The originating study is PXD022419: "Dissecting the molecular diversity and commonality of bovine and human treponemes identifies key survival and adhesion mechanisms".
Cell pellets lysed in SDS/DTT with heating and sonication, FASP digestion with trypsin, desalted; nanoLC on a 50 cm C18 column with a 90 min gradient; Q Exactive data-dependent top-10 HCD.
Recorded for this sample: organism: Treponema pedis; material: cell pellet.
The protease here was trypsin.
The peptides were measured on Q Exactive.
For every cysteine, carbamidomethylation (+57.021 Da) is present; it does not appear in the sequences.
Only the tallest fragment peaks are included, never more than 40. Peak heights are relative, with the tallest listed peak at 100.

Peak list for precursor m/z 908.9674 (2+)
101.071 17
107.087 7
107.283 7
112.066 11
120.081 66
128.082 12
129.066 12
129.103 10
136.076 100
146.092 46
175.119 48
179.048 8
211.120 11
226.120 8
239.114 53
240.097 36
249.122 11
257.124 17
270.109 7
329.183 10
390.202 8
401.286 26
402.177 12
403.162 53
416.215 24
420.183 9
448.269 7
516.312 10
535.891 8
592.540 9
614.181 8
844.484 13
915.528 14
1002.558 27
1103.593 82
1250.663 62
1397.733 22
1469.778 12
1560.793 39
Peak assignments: 175.119: y1 +R | 401.286: y3 +II | 516.312: y4 +D | 844.484: y7 +SLQ | 915.528: y8 +A | 1002.558: y9 +S | 1103.593: y10 +T | 1250.663: y11 +F | 1397.733: y12 +F | 1560.793: y13 +Y | 257.124: b2 +QQ | 420.183: b3 +Y | 239.114: b2-H2O | 240.097: b2-NH3 | 402.177: b3-H2O | 403.162: b3-NH3 | 101.071: a1 | 249.122: internal FT | 329.183: internal SLQ | 120.081: imm. F | 136.076: imm. Y
Interpretation: QQYFFTSASLQDIIR (99%)
Modifications: none | Chemical formula: C83H125N21O25 | Error: +2.6 ppm | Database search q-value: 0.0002 | Protein: Alpha-1,4 glucan phosphorylase (glgP, S5ZNQ0) | Protein positions: 281-295 | Neutral mass: 1815.920 Da